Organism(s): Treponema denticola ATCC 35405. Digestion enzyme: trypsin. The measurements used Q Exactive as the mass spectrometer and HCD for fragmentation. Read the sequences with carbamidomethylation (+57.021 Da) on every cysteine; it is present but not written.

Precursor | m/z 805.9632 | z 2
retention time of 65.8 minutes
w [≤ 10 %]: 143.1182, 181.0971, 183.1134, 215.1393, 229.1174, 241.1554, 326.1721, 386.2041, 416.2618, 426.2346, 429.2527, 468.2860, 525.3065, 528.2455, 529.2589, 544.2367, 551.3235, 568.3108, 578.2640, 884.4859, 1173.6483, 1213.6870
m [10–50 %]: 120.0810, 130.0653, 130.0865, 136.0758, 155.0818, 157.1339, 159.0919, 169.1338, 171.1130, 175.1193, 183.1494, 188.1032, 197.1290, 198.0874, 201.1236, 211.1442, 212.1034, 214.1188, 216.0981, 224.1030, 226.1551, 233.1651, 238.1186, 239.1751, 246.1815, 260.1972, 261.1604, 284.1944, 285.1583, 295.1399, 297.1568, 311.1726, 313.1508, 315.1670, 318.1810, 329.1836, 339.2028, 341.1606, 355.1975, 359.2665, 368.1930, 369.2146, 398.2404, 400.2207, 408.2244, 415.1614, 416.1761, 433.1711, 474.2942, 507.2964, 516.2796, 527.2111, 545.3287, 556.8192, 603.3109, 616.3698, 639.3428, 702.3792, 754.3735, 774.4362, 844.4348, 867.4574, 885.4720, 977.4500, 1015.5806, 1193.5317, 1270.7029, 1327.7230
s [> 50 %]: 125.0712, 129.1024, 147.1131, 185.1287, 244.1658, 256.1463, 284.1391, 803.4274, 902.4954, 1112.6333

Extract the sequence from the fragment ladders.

Taking the precursor at m/z 805.9632 with its charge of 2+, we get a neutral mass of 1609.912 Da.

Starting from water plus a proton (19.018), the y series reads from the C-terminus:
y1 147.1131: +128.0953 = K
y2 246.1815: +99.0684 = V
y3 359.2665: +113.0850 = L/I
y4 474.2942: +115.0277 = D
y5 545.3287: +71.0345 = A
y6 616.3698: +71.0411 = A
y8 774.4362: +158.0664 = perhaps A + S, or G + T (order unknown)
y9 902.4954: +128.0592 = Q
y10 1015.5806: +113.0852 = L/I
y11 1112.6333: +97.0527 = P
y12 1213.6870: +101.0537 = T
y13 1327.7230: +114.0360 = N
Gap from the last y ion to MH+: 283.20 = an open gap

Start at 1.007 (a proton) and follow the b series from the N-terminus:
b2 185.1287: +184.1214 = perhaps A + L/I (order unknown)
b3 284.1944: +99.0657 = V
b4 398.2404: +114.0460 = N

Partial sequence: [184.1214 Da]VNTPLQ[158.0664 Da]AADLVK. Read L as L or I.

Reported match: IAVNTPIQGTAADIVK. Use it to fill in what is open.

IA accounts for the 184.1214 gap (calc. 184.121).
GT accounts for the 158.0664 gap (calc. 158.069).
The whole peptide comes to 1609.904 Da, against 1609.912 measured.

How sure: near certain, 99%
Labelled peaks:
y1: 147.11
y2: 246.18
y3: 359.27
y4: 474.29
y5: 545.33
y6: 616.37
y8: 774.44
y9: 902.50
y10: 1015.58
y11: 1112.63
y11++: 556.82
y12: 1213.69
y13: 1327.72
b2: 185.13
b3: 284.19
b4: 398.24
y1-H2O: 129.10
y1-NH3: 130.09
y9-H2O: 884.49
y9-NH3: 885.47
a2: 157.13
AVN internal: 285.16
NTP-H2O internal: 295.14
VNT-H2O internal: 297.16
NTP internal: 313.15
VNT internal: 315.17
PIQ internal: 339.20
AVNT internal: 386.20
IQGT internal: 400.22
NTPI internal: 426.23
PIQGTA internal: 568.31